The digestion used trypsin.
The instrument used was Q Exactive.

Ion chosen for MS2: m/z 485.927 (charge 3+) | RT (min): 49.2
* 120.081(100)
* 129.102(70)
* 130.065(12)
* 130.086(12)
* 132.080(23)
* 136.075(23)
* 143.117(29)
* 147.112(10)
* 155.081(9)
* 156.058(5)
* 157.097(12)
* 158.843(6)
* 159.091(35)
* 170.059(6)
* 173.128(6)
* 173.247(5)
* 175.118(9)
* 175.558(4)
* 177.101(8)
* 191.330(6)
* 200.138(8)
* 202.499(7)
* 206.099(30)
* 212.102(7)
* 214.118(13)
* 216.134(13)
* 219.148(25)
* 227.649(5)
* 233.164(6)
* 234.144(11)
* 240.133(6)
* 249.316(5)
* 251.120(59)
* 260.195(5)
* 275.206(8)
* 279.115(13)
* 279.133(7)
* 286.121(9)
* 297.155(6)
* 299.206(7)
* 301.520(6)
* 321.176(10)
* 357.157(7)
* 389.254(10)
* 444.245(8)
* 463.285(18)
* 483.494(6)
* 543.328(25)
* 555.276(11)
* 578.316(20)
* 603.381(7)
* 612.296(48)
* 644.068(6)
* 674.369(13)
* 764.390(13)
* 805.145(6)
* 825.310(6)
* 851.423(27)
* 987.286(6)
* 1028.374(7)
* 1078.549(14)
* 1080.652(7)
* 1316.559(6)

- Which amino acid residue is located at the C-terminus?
  Residue: lysine (K).

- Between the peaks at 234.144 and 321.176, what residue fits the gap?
  A gap of 87.032 fits serine (S), residue mass 87.032.

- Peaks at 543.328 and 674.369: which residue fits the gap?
  A residue mass of 131.040, that of methionine (M), matches the observed gap of 131.041.

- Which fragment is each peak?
  y1 +K (147.112) | y2 +S (234.144) | y3 +S (321.176) | y5 +FS (555.276) | y6 +G (612.296) | b3 +KFL (389.254) | b5 +PG (543.328) | b6 +M (674.369) | y1-H2O (129.102) | y1-NH3 (130.086) | y2-H2O (216.134) | y8-H2O (764.390) | internal PGM (286.121) | internal PGMA (357.157) | imm. F (120.081)

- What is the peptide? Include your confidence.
  * KFLPGMAVGFSSSK - 99%
Probably co-isolated: MFVGGLSWDTSKK (3+, m/z 485.91): y2 (275.206) | b2 (279.115) | y4 (463.285) | y5 (578.316) | y7 (851.423) | y10 (1078.549)